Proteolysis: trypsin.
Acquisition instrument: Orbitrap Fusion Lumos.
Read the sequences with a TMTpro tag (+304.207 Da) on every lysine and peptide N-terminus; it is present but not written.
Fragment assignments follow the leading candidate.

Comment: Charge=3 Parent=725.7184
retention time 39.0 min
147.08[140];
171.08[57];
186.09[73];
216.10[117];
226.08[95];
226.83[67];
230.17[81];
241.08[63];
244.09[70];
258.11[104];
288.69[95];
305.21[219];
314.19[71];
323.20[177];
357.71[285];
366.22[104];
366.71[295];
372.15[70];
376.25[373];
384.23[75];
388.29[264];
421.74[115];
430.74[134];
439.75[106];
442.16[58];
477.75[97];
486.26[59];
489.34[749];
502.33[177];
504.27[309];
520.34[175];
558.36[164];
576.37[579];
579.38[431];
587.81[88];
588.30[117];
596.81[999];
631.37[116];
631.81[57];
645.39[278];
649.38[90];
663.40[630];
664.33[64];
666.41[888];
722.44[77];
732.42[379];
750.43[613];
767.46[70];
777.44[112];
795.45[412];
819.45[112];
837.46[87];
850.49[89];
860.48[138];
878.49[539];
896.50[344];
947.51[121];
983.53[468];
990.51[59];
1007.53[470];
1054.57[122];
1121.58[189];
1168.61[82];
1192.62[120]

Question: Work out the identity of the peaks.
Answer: 147.08 -> y1; 579.38 -> y2; 666.41 -> y3; 795.45 -> y4; 896.50 -> y5; 983.53 -> y6; 1054.57 -> y7; 1168.61 -> y8; 376.25 -> b1; 489.34 -> b2; 576.37 -> b3; 663.40 -> b4; 750.43 -> b5; 878.49 -> b6; 1007.53 -> b7; 1121.58 -> b8; 1192.62 -> b9; 649.38 -> y3-NH3; 777.44 -> y4-H2O; 439.75 -> y5-H2O^2; 558.36 -> b3-H2O; 645.39 -> b4-H2O; 732.42 -> b5-H2O; 860.48 -> b6-H2O; 990.51 -> b7-NH3; 722.44 -> a5; 850.49 -> a6; 186.09 -> int NA; 216.10 -> int SQ; 226.08 -> int EN-H2O; 244.09 -> int EN; 258.11 -> int QE; 372.15 -> int QEN; 502.33 -> int SK-H2O; 520.34 -> int SK; 305.21 -> whole tag

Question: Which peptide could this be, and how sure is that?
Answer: AISSSQENASTESKQ, probability 0.99